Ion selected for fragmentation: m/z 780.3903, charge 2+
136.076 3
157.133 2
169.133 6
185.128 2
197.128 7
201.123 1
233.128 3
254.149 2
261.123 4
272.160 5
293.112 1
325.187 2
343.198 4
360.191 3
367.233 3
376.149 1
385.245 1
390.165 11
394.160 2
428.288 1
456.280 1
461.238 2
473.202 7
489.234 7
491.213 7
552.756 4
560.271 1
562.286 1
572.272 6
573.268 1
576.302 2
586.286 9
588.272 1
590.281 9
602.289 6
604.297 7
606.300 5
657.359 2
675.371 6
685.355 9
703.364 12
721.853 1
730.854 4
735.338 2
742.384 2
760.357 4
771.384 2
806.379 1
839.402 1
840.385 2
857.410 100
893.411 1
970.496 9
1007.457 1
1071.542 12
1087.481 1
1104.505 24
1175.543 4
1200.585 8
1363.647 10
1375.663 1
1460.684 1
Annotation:
602.29,y5
760.36,y7
857.41,y8
970.50,y9
1071.54,y10
1200.59,y11
1363.65,y12
730.85,y13²⁺
197.13,b2
360.19,b3
489.23,b4
590.28,b5
703.36,b6
839.40,y8-H2O
840.39,y8-NH3
721.85,y13-H2O²⁺
572.27,b5-H2O
685.36,b6-H2O
169.13,a2
461.24,a4
562.29,a5
675.37,a6
771.38,p-H2O²⁺
233.13,internal PY-CO
261.12,internal PY
293.11,internal YE
376.15,internal YET-H2O
390.17,internal PYE
394.16,internal YET
491.21,internal PYET
604.30,internal PYETI
136.08,imm Y
Putative IDs:
  VPYETIPGTPQSRD (confidence 99%)
Modified residues: none | Elemental formula: C68H106N18O24 | Theoretical neutral mass: 1558.7627 Da | Explained intensity: 73% | Cleavages seen: 8 of 13 | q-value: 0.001 | Stretches of unproven order: G8-T9, P10-D14
Looks chimeric with: AISLAPNSAEPYNGR/2 at m/z 780.39, with b2 185.13, b3 272.16, b4 385.25, b5 456.28, y5 606.30, y6 735.34, y7 806.38, y8 893.41, y9 1007.46, y10 1104.51, y11 1175.54, y13 1375.66

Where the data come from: Cleavage enzyme: trypsin. These are HCD spectra acquired on Orbitrap Exploris 480.